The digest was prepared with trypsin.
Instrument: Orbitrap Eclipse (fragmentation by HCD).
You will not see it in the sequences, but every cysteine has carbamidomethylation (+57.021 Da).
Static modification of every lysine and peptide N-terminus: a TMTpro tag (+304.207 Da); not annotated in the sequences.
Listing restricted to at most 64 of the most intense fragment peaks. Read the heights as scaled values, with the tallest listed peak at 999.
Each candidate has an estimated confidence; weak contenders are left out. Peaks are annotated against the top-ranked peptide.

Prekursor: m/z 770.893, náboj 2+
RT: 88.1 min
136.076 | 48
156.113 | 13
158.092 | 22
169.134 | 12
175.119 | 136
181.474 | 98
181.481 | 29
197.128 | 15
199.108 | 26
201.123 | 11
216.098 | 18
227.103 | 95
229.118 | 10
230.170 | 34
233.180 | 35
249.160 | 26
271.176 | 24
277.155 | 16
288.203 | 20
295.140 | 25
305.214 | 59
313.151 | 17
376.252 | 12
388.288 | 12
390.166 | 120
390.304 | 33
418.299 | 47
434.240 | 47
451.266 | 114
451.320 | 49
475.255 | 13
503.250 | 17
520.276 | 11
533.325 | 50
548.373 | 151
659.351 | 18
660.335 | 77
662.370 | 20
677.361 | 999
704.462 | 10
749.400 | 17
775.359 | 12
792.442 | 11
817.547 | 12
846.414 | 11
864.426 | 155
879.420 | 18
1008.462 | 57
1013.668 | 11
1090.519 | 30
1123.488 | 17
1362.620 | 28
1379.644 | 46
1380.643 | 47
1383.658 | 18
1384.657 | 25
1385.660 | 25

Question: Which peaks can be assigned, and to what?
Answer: y1 +R at 175.119, y2 +L at 288.203, y3 +Y at 451.266, y5 +PE at 677.361, y7 +SD at 879.420, y8 +E at 1008.462, y9 +N[+0.9840] at 1123.488, b1 +I at 418.299, b2 +N[+0.9840] at 533.325, b3 +E at 662.370, b4 +S at 749.400, b5 +D at 864.426, b7 +PE at 1090.519, y1-NH3 at 158.092, y2-NH3 at 271.176, y3-NH3 at 434.240, y5-H2O at 659.351, y5-NH3 at 660.335, y6-NH3 at 775.359, b5-H2O at 846.414, a1 at 390.304, internal PE-CO at 199.108, internal PE at 227.103, internal YL-CO at 249.160, internal YL at 277.155, internal PEY at 390.166, internal PEYL at 503.250, Imm-Y at 136.076, whole tag at 305.214

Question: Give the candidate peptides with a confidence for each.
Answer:
1. IN[+0.9840]ESDPEYLR, 0.99